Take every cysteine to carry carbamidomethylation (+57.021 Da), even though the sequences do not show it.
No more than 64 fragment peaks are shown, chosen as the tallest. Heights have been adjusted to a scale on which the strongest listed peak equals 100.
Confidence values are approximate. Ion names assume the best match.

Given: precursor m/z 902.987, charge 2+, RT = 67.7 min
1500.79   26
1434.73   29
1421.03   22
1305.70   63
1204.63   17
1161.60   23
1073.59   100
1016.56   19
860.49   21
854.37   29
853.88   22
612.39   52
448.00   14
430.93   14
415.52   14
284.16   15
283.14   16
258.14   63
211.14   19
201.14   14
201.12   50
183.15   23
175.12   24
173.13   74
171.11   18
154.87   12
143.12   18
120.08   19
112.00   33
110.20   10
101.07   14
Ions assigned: y1 +R at 175.12, y5 at 612.39, y7 +FT at 860.49, y10 +GGV at 1073.59, y11 +M at 1204.63, y12 +T at 1305.70, y13 +E at 1434.73, b2 +SL at 201.12, b3 +G at 258.14, a2 at 173.13, int. LG-CO at 143.12, int. LG at 171.11, int. PL-CO at 183.15, int. PL at 211.14, immonium F at 120.08
Best hit: SLGIETMGGVFTPLINR
Estimated probability: 99%
Modified residues: none
Chemical formula: C80H133N21O24S
Share of listed intensity explained: 67%
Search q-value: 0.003
Specificity: one end was not made by the enzyme
Order not shown by the fragments: S1-L2, G8-V10, F11-T12, P13-N16

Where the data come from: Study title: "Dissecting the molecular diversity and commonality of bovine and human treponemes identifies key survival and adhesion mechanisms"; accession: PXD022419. Recorded for this sample: organism: Treponema pedis; material: cell pellet. Digestion: trypsin. Spectrometer: Q Exactive.